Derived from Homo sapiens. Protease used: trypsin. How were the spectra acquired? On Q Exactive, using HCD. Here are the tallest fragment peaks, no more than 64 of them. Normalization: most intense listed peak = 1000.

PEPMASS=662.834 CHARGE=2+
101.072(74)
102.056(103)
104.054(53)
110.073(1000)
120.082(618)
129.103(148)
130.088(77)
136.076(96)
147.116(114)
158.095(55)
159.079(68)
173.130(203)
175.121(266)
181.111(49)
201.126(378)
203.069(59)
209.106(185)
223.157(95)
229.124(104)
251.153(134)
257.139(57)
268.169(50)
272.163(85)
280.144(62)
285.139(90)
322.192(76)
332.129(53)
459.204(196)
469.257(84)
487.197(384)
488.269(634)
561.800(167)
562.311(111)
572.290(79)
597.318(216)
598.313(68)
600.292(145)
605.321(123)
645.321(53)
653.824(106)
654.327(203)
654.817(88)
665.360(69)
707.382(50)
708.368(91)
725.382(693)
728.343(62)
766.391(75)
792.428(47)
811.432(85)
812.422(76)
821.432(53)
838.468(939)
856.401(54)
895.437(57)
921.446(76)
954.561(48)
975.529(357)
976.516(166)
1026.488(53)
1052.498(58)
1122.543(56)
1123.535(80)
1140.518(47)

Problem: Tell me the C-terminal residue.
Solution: That is arginine (R).

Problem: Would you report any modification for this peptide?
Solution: None.

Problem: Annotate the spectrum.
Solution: immonium H = 110.073 | y6 = 838.468 | y5 = 725.382 | y7++ = 488.269 | immonium F = 120.082 | b4 = 487.197 | y7 = 975.529 | y1 = 175.121 | y4 = 597.318 | parent-NH3++ = 654.327 | a4 = 459.204 | y8++ = 561.800 | b5 = 600.292 | internal HL = 251.153 | y9++ = 605.321 | parent-H2O++ = 653.824 | internal HL-CO = 223.157 | y5-NH3 = 708.368 | internal FH = 285.139 | y3 = 469.257 | a5 = 572.290 | y2 = 322.192 | immonium Q = 101.072 | b6 = 728.343 | b2 = 203.069 | y1-NH3 = 158.095 | b7 = 856.401 | y6-NH3 = 821.432 | b3-H2O = 332.129

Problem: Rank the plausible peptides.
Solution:
* DSFHLQQFFR (99%)

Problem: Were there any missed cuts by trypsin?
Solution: The peptide contains none.

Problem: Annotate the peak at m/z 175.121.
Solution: What appears at m/z 175.121 is y1, namely the last residue (R), charge 1+.

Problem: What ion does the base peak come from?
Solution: Peak at m/z 110.073, assigned immonium H: the immonium ion of histidine.

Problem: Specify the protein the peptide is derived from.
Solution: Spectrin alpha chain, non-erythrocytic 1 (SPTAN1, Q13813), residues 571 to 580.